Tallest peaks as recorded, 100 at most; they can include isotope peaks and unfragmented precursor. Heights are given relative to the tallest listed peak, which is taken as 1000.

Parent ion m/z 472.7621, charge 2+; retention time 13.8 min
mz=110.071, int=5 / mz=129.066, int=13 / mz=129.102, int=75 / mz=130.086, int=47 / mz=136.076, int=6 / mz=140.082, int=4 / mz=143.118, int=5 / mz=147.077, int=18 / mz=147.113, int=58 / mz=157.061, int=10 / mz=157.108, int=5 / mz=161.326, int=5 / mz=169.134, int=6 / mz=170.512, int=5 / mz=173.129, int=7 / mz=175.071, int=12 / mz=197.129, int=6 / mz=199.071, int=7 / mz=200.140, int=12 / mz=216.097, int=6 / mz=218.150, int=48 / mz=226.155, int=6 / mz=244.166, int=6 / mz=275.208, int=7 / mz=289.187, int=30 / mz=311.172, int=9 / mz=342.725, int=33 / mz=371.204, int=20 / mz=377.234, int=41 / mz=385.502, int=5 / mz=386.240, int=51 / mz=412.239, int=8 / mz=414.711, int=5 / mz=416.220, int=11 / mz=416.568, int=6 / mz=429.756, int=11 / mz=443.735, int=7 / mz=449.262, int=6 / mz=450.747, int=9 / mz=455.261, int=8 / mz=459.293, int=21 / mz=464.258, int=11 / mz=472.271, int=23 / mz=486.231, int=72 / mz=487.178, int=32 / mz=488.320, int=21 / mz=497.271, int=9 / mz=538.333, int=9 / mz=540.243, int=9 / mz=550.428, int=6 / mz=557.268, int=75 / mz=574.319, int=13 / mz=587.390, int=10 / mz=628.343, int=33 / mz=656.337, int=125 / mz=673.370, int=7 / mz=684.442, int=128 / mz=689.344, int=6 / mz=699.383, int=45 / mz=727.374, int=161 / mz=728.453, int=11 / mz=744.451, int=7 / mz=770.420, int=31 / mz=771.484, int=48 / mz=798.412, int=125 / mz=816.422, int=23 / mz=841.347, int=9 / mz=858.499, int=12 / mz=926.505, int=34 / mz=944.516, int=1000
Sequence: RVDDAVAAK - 99%
PTMs: none | Molecular formula: C39H69N13O14 | Precursor error: +1.0 ppm | Cleavages seen: 7 of 8 | Stretches of unproven order: R1-V2
Matched peaks: y1-H2O at 129.102 | y1-NH3 at 130.086 | y1 at 147.113 | y2-H2O at 200.140 | y2 at 218.150 | y3 at 289.187 | b3 at 371.204 | y5 at 459.293 | b4 at 486.231 | b5-NH3 at 540.243 | b5 at 557.268 | y6 at 574.319 | a6 at 628.343 | b6 at 656.337 | y7 at 689.344 | a7 at 699.383 | b7 at 727.374 | a8 at 770.420 | b8 at 798.412 | parent at 944.516

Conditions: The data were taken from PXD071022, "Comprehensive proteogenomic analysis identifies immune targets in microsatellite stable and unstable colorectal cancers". The analysed material came from Homo sapiens. Recorded for this sample: material: primary tumor tissue (colon); clinical group: colorectal adenocarcinoma; extract: HLA class I peptides (W6/32 immunoprecipitation). The experiment did not involve protease digestion of the sample. Note that the instrument was Orbitrap Ascend.